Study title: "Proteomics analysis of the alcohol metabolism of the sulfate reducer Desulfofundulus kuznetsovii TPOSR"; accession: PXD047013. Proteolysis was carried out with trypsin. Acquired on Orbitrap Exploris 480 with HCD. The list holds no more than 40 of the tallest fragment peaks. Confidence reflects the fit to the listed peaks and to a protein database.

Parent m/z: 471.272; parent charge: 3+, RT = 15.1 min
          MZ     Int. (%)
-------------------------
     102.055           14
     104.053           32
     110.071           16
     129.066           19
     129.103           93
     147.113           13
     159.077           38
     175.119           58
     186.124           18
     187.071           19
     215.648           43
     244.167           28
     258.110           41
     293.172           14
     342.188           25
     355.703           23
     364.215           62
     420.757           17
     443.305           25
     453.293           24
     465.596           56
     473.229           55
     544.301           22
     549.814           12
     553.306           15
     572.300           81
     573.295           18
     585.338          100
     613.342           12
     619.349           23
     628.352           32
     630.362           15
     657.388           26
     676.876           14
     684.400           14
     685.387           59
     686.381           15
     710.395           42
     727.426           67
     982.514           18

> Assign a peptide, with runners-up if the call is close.
RGQMVLPAEVRR - near certain, 99%

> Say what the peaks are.
Imm-E at 102.055 | Imm-M at 104.053 | y1 at 175.119 | y3 2+ at 215.648 | b3 at 342.188 | y6-NH3 2+ at 355.703 | y6 2+ at 364.215 | y7 2+ at 420.757 | prec-NH3 3+ at 465.596 | b4 at 473.229 | a5 at 544.301 | b5 at 572.300 | y5-NH3 at 613.342 | b11 2+ at 619.349 | y11 2+ at 628.352 | y5 at 630.362 | a6 at 657.388 | b6 at 685.387 | y6-NH3 at 710.395 | y6 at 727.426 | b9 at 982.514

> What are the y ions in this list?
y1, y3, y5, y6, y7 and y11.

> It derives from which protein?
Looped-hinge helix DNA binding domain-containing protein, AbrB family (SAMN02745219_03539, A0A1M6MVY3, Desulfofundulus thermosubterraneus), residues 56 to 67.